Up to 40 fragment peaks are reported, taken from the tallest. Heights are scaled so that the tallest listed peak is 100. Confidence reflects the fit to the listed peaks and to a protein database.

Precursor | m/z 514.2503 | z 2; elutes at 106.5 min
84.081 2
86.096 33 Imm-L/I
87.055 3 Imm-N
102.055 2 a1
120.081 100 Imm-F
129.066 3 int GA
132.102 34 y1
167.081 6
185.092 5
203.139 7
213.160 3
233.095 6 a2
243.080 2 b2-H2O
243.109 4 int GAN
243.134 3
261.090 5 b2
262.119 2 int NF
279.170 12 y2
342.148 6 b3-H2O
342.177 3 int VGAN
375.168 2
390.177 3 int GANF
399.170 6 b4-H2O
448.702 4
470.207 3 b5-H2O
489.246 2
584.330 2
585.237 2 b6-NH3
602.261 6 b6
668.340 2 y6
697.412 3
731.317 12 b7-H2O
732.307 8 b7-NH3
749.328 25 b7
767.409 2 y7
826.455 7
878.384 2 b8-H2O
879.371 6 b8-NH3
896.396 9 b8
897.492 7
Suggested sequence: EMVGANFFL
Reliability: confident
Also possible: none in contention
Mods: none | Formula: C48H70N10O13S | Monoisotopic mass: 1026.4845 Da | Bond coverage: 5 of 8 | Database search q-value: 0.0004 | Source protein: Sorting nexin-18 (SNX18, Q96RF0) | Residues: 401-409 | Observed mass: 1026.486 Da | Order not fixed by the main ion series: E1-M2, G4-N6
Looks chimeric with: VLLEELEAL [z=2] - y2 203.14, b2 213.16, b5 584.33, b6 697.41, b7 826.46, b8 897.49

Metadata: This sample is of Homo sapiens origin. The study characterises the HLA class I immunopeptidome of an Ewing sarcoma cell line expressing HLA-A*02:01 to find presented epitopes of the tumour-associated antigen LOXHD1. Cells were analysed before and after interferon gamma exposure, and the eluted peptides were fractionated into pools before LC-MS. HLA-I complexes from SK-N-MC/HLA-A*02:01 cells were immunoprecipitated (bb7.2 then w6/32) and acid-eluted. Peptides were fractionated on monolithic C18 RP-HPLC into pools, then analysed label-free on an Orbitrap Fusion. Enzyme field: none; sample not digested. Acquired on Orbitrap Fusion with HCD.